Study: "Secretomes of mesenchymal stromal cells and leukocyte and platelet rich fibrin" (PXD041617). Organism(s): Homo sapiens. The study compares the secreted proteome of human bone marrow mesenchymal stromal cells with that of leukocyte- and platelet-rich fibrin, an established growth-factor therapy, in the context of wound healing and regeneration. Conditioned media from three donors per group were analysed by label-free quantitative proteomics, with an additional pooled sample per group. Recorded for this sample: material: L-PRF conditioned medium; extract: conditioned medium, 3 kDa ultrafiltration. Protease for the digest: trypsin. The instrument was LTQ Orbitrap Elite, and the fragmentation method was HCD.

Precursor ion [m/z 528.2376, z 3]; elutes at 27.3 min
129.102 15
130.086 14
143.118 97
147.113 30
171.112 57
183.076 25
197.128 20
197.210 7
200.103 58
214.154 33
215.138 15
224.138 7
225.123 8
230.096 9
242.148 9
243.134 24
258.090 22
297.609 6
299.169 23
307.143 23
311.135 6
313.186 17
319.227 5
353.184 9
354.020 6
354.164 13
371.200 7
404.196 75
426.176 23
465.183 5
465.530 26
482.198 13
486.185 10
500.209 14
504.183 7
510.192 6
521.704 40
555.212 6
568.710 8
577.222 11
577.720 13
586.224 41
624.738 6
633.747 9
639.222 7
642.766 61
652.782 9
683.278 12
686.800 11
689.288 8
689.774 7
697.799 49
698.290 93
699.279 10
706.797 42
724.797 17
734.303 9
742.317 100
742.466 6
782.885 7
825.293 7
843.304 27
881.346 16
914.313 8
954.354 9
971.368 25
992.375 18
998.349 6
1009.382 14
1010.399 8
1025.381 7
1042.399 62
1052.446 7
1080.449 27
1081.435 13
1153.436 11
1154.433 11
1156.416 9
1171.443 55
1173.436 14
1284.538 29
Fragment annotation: 742.317 -> y12 2+; 143.118 -> a2; 698.290 -> y11-NH3 2+; 404.196 -> y3; 1042.399 -> y8; 642.766 -> y10 2+; 200.103 -> int. AQ; 171.112 -> b2; 1171.443 -> y9; 697.799 -> y11-H2O 2+; 706.797 -> y11 2+; 586.224 -> y9 2+; 521.704 -> y8 2+; 214.154 -> int. QL-CO; 147.113 -> y1; 1284.538 -> y10; 843.304 -> y6; 971.368 -> y7; 243.134 -> int. LE; 307.143 -> y2; 299.169 -> b3; 258.090 -> int. PC(cam); 313.186 -> int. AQL; 215.138 -> int. LE-CO; 129.102 -> y1-H2O; 130.086 -> y1-NH3; 577.720 -> y9-NH3 2+; 683.278 -> y5; 577.222 -> y9-H2O 2+; 1154.433 -> y9-NH3; 1153.436 -> y9-H2O; 486.185 -> y7 2+; 242.148 -> int. QL; 230.096 -> int. PC(cam)-CO; 225.123 -> int. LE-H2O; 1025.381 -> y8-NH3; 825.293 -> y6-H2O; 555.212 -> y4
Best match: VAQLEAQC(cam)QEPC(cam)K with a sodium ion in place of a proton (+21.982 Da) (unlocalised)
Certainty: 90%
Protein match: Fibrinogen gamma chain (FGG, P02679)
Protein positions: 154-166
Protein's organism: Homo sapiens